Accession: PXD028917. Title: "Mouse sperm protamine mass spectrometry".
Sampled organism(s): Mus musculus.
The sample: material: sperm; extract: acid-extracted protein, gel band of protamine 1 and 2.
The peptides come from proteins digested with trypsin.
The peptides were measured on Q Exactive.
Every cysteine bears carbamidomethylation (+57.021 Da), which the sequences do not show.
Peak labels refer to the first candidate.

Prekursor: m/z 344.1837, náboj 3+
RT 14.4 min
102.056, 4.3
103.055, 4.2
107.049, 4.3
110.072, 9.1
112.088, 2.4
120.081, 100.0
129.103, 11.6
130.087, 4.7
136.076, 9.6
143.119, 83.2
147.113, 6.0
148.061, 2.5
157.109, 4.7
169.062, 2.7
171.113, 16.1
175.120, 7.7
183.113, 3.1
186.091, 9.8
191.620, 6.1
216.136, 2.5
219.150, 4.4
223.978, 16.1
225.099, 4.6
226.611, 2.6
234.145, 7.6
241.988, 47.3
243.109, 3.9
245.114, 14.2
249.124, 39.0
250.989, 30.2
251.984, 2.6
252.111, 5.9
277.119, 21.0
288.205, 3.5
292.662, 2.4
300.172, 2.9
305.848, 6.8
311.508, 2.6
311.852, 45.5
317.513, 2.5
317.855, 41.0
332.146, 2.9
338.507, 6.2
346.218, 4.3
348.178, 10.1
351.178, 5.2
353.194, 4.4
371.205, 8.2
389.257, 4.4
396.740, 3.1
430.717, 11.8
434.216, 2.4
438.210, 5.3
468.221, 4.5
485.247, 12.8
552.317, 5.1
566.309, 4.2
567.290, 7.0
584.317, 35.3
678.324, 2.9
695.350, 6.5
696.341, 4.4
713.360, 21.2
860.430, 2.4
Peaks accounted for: 147.11 = y1 +K | 234.15 = y2 +S | 371.21 = y3 +H | 485.25 = y4 +N | 584.32 = y5 +V | 292.66 = y5++ | 713.36 = y6 +E | 860.43 = y7 +F | 430.72 = y7++ | 171.11 = b2 +AV | 129.10 = y1-H2O | 130.09 = y1-NH3 | 216.14 = y2-H2O | 353.19 = y3-H2O | 468.22 = y4-NH3 | 566.31 = y5-H2O | 567.29 = y5-NH3 | 695.35 = y6-H2O | 348.18 = y6-H2O++ | 300.17 = b3-H2O | 143.12 = a2 | 338.51 = p-NH3+++ | 225.10 = internal-HS | 249.12 = internal-FE-CO | 252.11 = internal-NH | 277.12 = internal-FE | 351.18 = internal-VNH | 438.21 = internal-VNHS | 102.06 = immonium E | 110.07 = immonium H | 120.08 = immonium F
Candidate peptides: {"AVFEVNHSK": "99%"}
PTMs: none | Molecular formula: C46H71N13O14 | Theoretical neutral mass: 1029.5243 Da | Precursor mass error: +4.8 ppm | Bond coverage: 7 of 8 | Observed mass: 1029.529 Da | Residues the ladder does not order: A1-V2